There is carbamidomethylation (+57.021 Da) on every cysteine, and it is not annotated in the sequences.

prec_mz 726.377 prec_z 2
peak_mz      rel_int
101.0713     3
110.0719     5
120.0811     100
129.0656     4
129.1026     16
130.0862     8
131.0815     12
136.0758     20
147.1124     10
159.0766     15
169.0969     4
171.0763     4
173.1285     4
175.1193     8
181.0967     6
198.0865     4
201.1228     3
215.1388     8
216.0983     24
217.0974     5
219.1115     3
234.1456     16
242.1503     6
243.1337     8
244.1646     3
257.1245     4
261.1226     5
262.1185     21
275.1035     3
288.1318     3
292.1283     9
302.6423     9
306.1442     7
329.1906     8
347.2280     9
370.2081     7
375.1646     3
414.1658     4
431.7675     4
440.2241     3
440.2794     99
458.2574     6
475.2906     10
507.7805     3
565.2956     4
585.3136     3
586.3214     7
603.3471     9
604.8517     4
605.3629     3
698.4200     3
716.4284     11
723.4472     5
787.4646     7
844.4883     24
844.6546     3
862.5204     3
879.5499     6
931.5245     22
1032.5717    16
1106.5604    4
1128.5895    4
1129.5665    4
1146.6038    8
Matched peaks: 147.1124 is y1, 234.1456 is y2, 347.2280 is y3, 475.2906 is y4, 603.3471 is y5, 716.4284 is y6, 787.4646 is y7, 844.4883 is y8, 931.5245 is y9, 1032.5717 is y10, 1146.6038 is y11, 159.0766 is b2, 306.1442 is b3, 129.1026 is y1-H2O, 130.0862 is y1-NH3, 458.2574 is y4-NH3, 586.3214 is y5-NH3, 698.4200 is y6-H2O, 507.7805 is y10-H2O²⁺, 1128.5895 is y11-H2O, 565.2956 is y11-NH3²⁺, 288.1318 is b3-H2O, 131.0815 is a2, 129.0656 is internal-GA, 173.1285 is internal-LS-CO, 198.0865 is internal-NT-H2O, 201.1228 is internal-LS, 216.0983 is internal-NT, 219.1115 is internal-AF, 242.1503 is internal-LQ, 257.1245 is internal-QQ, 262.1185 is internal-FN, 370.2081 is internal-LQQ, 101.0713 is immonium Q, 120.0811 is immonium F
Suggested sequence: SAFNTSGALQQLSK
Reliability: very strong, 99%
Lower-ranked matches: none in contention
Modifications: none; Share of listed intensity explained: 62%; Cleavages seen: 12 of 13; Source protein: Alpha adducin (EmuJ_000104300, A0A087VY88); Measured neutral mass: 1450.739 Da; Order not shown by the fragments: S1-A2

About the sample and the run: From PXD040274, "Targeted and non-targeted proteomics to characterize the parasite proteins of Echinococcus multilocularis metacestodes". Species: Echinococcus multilocularis. Experimental condition: material: metacestode vesicle tissue; method: nanoLC C18, Q Exactive, data-dependent label-free. Enzyme: trypsin. Dissociation method: HCD.